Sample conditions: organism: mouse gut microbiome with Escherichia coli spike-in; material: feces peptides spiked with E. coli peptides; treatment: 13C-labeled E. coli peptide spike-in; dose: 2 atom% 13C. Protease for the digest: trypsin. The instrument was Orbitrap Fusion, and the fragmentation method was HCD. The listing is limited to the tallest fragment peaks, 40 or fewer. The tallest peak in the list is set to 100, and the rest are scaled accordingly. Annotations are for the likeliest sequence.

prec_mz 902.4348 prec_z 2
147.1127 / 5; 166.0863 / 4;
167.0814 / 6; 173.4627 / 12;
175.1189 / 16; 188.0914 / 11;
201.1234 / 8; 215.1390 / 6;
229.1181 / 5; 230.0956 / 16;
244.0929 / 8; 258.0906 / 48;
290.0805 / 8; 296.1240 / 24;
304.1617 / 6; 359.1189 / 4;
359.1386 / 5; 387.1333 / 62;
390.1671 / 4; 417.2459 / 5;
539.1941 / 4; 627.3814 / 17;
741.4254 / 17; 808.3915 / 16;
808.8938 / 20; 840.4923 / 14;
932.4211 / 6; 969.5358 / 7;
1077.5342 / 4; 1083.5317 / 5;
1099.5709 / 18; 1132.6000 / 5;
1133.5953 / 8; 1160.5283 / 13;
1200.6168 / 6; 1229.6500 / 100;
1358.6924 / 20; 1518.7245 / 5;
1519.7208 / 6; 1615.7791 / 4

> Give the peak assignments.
{"y1": 175.1189, "y2": 304.1617, "y3": 417.2459, "y5": 627.3814, "y6": 741.4254, "y7": 840.4923, "y8": 969.5358, "y9": 1132.6000, "y10": 1229.6500, "y11": 1358.6924, "y12": 1518.7245, "y13": 1615.7791, "y13(2+)": 808.3915, "internal EV-28": 201.1234, "internal EV": 229.1181, "internal PC(cam)-28": 230.0956, "internal PC(cam)": 258.0906, "internal C(cam)E": 290.0805, "internal TPC(cam)": 359.1386, "internal PC(cam)E": 387.1333, "internal EPY": 390.1671, "y13(2+) M+1": 808.8938, "y9 M+1": 1133.5953, "y12 M+1": 1519.7208}

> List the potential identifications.
STPC(cam)EPYEVNPILER [secure]

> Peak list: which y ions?
y1, y2, y3, y5, y6, y7, y8, y9, y10, y11, y12 and y13.